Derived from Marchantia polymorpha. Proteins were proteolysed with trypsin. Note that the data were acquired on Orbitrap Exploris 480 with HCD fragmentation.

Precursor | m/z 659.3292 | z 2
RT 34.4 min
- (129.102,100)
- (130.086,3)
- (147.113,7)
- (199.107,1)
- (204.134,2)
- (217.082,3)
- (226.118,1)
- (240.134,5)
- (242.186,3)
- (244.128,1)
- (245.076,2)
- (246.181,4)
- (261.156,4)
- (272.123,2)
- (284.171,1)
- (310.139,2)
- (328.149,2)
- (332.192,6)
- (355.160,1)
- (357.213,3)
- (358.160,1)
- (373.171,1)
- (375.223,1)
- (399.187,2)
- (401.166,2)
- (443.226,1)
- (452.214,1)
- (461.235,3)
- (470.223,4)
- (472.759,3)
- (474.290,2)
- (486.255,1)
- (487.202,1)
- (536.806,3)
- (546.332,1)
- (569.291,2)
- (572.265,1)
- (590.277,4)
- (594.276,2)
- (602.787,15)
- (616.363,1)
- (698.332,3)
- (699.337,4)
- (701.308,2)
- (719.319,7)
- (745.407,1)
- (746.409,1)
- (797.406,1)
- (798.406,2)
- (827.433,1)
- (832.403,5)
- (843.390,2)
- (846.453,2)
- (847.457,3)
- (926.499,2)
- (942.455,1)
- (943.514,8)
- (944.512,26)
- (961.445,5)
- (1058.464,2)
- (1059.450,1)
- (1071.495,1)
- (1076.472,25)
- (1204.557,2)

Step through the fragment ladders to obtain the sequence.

Since the precursor at m/z 659.3292 has charge 2+, its neutral mass is 1316.644 Da.

y series, read from the C-terminus, starting from water plus a proton (19.018):
y1 147.113: +128.095 = K
y2 204.134: +57.021 = G
y3 261.156: +57.022 = G
y4 332.192: +71.036 = A
y5 461.235: +129.043 = E
y6 590.277: +129.042 = E
y7 719.319: +129.042 = E
y8 832.403: +113.084 = L/I
y9 961.445: +129.042 = E
y10 1076.472: +115.027 = D
y11 1204.557: +128.085 = K
From the last y ion to the intact peptide (MH+): 113.09 = L/I

Here is the b series, read from the N-terminus and starting from a proton (1.007):
b2 242.186: +241.179 = possibly K + L/I
b3 357.213: +115.027 = D
b4 486.255: +129.042 = E

Spectrum assigned to IKDEIEEEAGGK (calc. 1316.646 Da). The mass differences alone cannot distinguish L from I.

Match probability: 99%
Annotation: y1-H2O (129.10), y10 (1076.47), y11^2 (602.79), y7 (719.32), y1 (147.11), y4 (332.19), y9 (961.45), y8 (832.40), y3 (261.16), y6 (590.28), y1-NH3 (130.09), b3 (357.21), b2 (242.19), y5 (461.24), y2 (204.13), y11-NH3^2 (594.28), y11 (1204.56), y7-H2O (701.31), y10-H2O (1058.46), y5-H2O (443.23), b4 (486.26), y3-NH3 (244.13), int(DEI) (358.16), int(DEIE) (487.20), y10-NH3 (1059.45), y6-H2O (572.27)
Likely interfering peptide: DEKPTEAAVEVK (2+), giving b2 (245.08), y2 (246.18), b3 (373.17), y3 (375.22), b4 (470.22), y4 (474.29), y6 (616.36), y7 (745.41), y8 (846.45), y9 (943.51)